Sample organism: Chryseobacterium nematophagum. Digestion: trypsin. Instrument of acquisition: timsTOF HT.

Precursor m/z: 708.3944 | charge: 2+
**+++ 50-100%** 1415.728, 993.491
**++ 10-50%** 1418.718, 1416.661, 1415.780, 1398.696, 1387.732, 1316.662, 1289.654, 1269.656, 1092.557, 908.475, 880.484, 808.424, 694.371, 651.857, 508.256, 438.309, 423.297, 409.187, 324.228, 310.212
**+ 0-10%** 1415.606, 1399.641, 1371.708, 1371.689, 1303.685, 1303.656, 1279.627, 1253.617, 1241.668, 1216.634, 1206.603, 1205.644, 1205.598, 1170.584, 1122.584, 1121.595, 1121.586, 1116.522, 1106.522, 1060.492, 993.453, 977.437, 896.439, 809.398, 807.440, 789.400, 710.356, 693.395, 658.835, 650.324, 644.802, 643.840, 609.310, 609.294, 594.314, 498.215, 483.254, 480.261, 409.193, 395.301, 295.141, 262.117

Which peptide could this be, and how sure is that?
LPLVPASEGLYEK - 0.99

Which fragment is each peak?
896.439 = y8, 993.491 = y9, 1092.557 = y10, 1205.644 = y11, 651.857 = y12++, 324.228 = b3, 423.297 = b4, 594.314 = y11-H2O++, 395.301 = a4, 1415.780 = precursor, 310.212 = internal-PLV

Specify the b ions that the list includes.
b3 and b4.